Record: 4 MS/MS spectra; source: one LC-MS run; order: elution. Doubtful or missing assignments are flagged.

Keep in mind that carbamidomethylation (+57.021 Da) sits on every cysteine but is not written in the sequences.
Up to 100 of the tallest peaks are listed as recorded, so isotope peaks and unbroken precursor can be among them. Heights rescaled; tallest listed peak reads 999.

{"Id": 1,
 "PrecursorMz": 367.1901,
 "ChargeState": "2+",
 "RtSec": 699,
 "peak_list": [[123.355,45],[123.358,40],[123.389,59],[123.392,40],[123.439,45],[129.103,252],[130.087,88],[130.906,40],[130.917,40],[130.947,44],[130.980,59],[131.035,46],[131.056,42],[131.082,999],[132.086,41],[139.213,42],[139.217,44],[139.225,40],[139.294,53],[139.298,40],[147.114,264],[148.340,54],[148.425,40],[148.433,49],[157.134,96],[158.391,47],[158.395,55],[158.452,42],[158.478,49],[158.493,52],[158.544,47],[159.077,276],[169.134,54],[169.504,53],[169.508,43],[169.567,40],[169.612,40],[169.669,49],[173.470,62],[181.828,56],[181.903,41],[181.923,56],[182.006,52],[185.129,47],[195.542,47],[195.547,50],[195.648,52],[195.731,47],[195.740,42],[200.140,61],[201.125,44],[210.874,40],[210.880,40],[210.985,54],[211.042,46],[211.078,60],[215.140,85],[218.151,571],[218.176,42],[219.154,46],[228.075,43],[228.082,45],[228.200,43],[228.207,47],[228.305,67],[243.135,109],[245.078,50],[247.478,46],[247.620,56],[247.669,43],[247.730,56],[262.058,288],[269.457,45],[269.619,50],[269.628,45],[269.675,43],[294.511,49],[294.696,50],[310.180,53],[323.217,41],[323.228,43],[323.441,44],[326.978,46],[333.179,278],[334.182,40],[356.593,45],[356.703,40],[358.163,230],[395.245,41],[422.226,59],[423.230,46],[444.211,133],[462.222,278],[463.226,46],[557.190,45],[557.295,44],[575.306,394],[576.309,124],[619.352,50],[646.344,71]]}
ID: SALEDAK
Match probability: 0.98
Chemical formula: C30H52N8O13 | Stretches of unproven order: none
Interpreted peaks:
y1-H2O 129.103
y1-NH3 130.087
a2 131.082
a2 13C 132.086
y1 147.114
internal AL-CO 157.134
b2 159.077
internal AL 185.129
y2-H2O 200.140
y2-NH3 201.125
internal LE-CO 215.140
y2 218.151
y2 13C 219.154
internal LE 243.135
internal ED 245.078
y3 333.179
y3 13C 334.182
internal LED 358.163
y4-H2O 444.211
y4 462.222
y4 13C 463.226
y5-H2O 557.295
y5 575.306
y5 13C 576.309
y6 646.344

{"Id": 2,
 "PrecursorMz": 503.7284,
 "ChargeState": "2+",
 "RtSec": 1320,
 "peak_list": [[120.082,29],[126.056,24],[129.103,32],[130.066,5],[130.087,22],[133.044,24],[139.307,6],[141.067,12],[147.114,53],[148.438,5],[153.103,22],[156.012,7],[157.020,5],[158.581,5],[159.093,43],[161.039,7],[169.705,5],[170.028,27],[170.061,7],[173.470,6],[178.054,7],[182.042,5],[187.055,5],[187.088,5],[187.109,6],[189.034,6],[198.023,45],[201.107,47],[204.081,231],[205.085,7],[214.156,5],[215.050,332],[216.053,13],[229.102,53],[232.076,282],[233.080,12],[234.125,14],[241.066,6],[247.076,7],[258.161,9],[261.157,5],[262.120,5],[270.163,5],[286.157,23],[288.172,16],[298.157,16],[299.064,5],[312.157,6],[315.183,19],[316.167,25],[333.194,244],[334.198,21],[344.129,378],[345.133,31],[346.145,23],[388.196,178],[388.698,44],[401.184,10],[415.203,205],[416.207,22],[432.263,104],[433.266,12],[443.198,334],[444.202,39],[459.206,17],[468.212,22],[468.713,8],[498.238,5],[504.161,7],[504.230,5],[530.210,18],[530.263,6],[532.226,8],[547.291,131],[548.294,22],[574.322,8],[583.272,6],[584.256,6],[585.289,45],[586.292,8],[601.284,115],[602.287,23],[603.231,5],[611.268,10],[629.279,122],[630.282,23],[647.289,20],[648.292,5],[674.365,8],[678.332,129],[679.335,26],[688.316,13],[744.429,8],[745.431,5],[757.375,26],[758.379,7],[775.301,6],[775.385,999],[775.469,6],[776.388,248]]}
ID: ACPMDVWK
Match probability: 0.99
Chemical formula: C44H67N11O12S2 | Stretches of unproven order: none
Interpreted peaks:
y1-H2O 129.103
y1-NH3 130.087
imm(C(cam)) 133.044
y1 147.114
imm(W) 159.093
internal PM-CO 201.107
a2 204.081
a2 13C 205.085
internal PM 229.102
b2 232.076
b2 13C 233.080
internal MD 247.076
internal VW-CO 258.161
internal VW 286.157
y2-H2O 315.183
y2-NH3 316.167
y2 333.194
y2 13C 334.198
internal PMD 344.129
internal PMD 13C 345.133
internal MDV 346.145
y6^2 388.196
y6^2 13C 388.698
internal DVW 401.184
y3 432.263
y3 13C 433.266
internal PMDV 443.198
internal PMDV 13C 444.202
y7-H2O^2 459.206
y7^2 468.212
y7^2 13C 468.713
internal CPMD 504.161
y4-NH3 530.263
internal MDVW 532.226
y4 547.291
y4 13C 548.294
internal PMDVW 629.279
internal PMDVW 13C 630.282
y5 678.332
y5 13C 679.335
y6-H2O 757.375
y6-H2O 13C 758.379
y6 775.385
y6 13C 776.388

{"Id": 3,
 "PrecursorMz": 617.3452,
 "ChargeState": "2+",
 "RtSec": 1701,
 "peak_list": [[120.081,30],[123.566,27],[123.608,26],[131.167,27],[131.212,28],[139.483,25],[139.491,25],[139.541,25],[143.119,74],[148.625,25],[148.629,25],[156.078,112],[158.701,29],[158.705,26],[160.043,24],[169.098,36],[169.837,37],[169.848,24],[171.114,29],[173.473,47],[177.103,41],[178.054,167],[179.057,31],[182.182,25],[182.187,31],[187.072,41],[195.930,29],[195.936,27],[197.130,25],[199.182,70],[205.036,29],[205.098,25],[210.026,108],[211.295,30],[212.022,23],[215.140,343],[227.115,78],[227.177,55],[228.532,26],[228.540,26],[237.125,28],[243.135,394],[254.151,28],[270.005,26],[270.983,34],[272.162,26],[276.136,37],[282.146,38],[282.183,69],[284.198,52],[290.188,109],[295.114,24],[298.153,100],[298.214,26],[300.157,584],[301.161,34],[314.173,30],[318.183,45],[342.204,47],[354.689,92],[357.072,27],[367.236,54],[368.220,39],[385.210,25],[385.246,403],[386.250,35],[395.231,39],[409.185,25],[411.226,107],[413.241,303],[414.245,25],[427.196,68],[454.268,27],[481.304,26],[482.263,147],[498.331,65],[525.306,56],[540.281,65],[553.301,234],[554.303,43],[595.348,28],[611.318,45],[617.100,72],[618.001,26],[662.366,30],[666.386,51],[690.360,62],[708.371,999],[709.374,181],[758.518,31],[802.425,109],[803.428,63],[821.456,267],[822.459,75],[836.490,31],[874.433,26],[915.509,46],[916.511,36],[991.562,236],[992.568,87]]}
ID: no confident match

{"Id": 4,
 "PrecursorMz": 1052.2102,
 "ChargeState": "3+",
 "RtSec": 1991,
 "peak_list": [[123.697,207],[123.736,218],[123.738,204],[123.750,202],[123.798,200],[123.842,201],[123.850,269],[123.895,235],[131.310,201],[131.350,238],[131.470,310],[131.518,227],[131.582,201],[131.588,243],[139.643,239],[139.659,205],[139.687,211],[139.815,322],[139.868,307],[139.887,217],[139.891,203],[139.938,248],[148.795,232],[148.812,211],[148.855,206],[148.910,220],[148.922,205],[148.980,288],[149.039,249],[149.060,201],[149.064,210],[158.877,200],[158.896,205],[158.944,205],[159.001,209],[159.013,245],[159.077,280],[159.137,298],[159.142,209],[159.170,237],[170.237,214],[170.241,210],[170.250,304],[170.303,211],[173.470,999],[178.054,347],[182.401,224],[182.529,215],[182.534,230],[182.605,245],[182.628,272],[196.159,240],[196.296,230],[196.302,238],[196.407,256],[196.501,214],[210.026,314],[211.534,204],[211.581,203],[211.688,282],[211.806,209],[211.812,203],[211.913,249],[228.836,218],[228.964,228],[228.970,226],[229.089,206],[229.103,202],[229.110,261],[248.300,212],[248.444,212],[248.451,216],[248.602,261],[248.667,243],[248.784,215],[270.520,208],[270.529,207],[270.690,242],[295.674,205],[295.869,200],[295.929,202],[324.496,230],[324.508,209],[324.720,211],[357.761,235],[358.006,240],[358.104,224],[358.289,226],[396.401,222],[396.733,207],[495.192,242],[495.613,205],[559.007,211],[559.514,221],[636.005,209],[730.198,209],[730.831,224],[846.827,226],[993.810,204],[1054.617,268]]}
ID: none found

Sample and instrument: The sample comes from Candidatus Kuenenia stuttgartensis. Sample details: run type: fraction series; strain: CSTR1; material: cell extract; extract: size exclusion fraction F17 (0.5 mL); fraction: F17. Proteins were subjected to digestion with trypsin. Which instrument and fragmentation? Orbitrap Fusion and HCD.